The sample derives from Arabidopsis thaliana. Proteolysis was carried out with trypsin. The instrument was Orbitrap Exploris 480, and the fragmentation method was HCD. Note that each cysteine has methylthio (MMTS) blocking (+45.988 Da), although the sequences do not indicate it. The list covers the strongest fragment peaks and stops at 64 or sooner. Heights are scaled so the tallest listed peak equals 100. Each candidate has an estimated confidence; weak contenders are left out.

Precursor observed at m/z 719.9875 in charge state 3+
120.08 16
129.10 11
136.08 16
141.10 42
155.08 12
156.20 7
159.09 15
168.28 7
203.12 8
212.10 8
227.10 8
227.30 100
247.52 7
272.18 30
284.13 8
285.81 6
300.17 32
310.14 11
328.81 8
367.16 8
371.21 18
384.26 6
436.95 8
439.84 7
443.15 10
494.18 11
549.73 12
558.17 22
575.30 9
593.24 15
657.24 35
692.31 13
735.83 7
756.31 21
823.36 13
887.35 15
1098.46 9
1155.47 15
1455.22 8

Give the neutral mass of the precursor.
Applying (m/z − 1.00728) × 3 yields 2156.941 Da.

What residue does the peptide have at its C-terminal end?
K (lysine).

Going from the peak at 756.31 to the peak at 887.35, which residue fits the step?
The observed gap, 131.04, agrees with the residue mass of methionine (M), 131.04.

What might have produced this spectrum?
IWAFGPETTGPNMVVDM(+15.99)CK, probability 99%

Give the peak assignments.
120.08: Imm-F
129.10: y1-H2O
155.08: internal GP
159.09: Imm-W
212.10: internal PN
227.10: internal PE
272.18: a2
284.13: internal GPE
300.17: b2
371.21: b3
443.15: y3
494.18: y4-CH4SO
549.73: y9²⁺
558.17: y4
575.30: b5
593.24: y5-CH4SO
657.24: y5
692.31: y6-CH4SO
756.31: y6
823.36: y7-CH4SO
887.35: y7
1098.46: y9
1155.47: y10

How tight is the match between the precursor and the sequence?
Calculated m/z 719.9874 implies an error of +0.2 ppm.